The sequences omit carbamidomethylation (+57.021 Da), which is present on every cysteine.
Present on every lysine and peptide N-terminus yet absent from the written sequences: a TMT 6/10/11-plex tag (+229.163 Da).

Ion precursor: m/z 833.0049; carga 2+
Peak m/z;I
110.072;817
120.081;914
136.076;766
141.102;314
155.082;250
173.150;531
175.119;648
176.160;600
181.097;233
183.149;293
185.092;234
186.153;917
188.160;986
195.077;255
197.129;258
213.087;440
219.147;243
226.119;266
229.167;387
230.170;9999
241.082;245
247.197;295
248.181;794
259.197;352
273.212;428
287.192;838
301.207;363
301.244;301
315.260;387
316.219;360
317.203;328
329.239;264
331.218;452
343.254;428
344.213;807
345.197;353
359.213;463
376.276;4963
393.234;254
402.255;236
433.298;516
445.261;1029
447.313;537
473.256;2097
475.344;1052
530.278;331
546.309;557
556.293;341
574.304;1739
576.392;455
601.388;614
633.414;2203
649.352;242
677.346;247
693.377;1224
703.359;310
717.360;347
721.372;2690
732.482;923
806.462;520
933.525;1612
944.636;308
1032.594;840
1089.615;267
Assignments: 376.28 (y1), 475.34 (y2), 576.39 (y3), 633.41 (y4), 732.48 (y5), 944.64 (y7), 287.19 (b1), 344.21 (b2), 473.26 (b3), 574.30 (b4), 721.37 (b5), 933.53 (b7), 1032.59 (b8), 1089.62 (b9), 556.29 (b4-H2O), 703.36 (b5-H2O), 259.20 (a1), 316.22 (a2), 445.26 (a3), 546.31 (a4), 693.38 (a5), 120.08 (imm(F)), 230.17 (tag ion)
Candidate sequences:
  GGETFIVVGTVK [99%]
Modified residues: only the fixed ones
Formula: C71[13C]8H131N15[15N]2O21
Monoisotopic mass: 1663.9915 Da
Precursor error: +2.3 ppm
Explained intensity: 67%
Bond coverage: 10 of 11
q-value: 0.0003
Protein: DNA damage-binding protein 1 (EMIHUDRAFT_421023, R1EZP8)
Protein's organism: Emiliania huxleyi
Neutral mass: 1663.995 Da

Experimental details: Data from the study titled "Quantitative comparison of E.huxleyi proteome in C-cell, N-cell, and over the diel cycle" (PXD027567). The sample under study is from Emiliania huxleyi. Proteins were proteolysed with trypsin. The instrument was Q Exactive HF, and the fragmentation method was HCD.